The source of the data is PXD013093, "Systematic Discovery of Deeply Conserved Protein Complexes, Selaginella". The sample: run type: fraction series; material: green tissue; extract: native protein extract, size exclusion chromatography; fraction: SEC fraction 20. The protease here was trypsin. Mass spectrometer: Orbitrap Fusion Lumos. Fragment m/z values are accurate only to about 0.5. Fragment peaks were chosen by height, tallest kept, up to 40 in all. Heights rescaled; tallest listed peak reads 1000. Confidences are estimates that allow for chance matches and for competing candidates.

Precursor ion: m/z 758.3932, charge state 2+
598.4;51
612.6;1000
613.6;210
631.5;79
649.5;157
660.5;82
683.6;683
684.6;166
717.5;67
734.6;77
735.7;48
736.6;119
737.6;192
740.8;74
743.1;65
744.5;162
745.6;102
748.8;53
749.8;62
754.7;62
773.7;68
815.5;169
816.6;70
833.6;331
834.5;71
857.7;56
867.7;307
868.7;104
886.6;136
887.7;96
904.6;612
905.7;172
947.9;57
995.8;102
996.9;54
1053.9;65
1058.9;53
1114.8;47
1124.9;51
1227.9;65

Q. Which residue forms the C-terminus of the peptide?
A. Residue: arginine (R).

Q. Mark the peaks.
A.
612.6	y5
683.6	y6 +A
754.7	y7 +A
867.7	y8 +L
995.8	y9 +Q
1124.9	y10 +E
649.5	b5
833.6	b7 +LA
904.6	b8 +A
1114.8	b10 +PL
1227.9	b11 +L
736.6	y7-H2O
737.6	y7-NH3
631.5	b5-H2O
744.5	b6-H2O
815.5	b7-H2O
886.6	b8-H2O
613.6	y5 13C
684.6	y6 13C
745.6	b6-H2O 13C
834.5	b7 13C
868.7	y8 13C
887.7	b8-H2O 13C
905.7	b8 13C
996.9	y9 13C

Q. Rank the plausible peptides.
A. EDFEQLAAPLLNR
Match probability: 99%

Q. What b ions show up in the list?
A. b5, b7, b8, b10 and b11.